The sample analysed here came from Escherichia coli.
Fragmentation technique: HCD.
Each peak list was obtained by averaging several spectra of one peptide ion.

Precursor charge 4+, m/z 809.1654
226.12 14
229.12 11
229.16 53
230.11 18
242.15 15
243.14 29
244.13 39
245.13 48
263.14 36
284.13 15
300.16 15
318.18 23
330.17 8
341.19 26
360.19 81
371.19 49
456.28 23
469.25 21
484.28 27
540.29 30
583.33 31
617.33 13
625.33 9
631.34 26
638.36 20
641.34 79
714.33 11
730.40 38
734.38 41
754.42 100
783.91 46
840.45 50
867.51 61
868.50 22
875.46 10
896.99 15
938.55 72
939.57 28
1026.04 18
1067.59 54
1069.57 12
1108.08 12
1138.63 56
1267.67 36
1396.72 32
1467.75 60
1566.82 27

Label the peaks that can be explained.
754.42 → y7+
641.34 → y6+
938.55 → y9+
867.51 → y8+
1467.75 → y14+
1138.63 → y11+
1067.59 → y10+
840.45 → y16++
783.91 → y15++
734.38 → y14++
1267.67 → y12+
1396.72 → y13+
540.29 → y5+
243.14 → b2+
939.57 → y9+ 13C
1566.82 → y15+
341.19 → y3+
318.18 → internal-GIF
868.50 → y8+ 13C
469.25 → y4+
1026.04 → y20++
300.16 → b3+
896.99 → y17++

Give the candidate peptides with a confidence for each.
EIGIFVGT[Propionyl]M[Oxidation]YGNSLLVAEEAEAILTAQGHK (98%)

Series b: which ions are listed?
b2 and b3.

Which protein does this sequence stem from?
Flavodoxin YqcA (yqcA, P65367), residues 3 to 32.

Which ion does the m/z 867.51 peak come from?
Ion: y8+. m/z: 867.51. Corresponds to the last 8 residues (ILTAQGHK), charge 1+.

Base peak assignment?
At m/z 754.42: y7+, corresponding to the last 7 residues (LTAQGHK), charge 1+.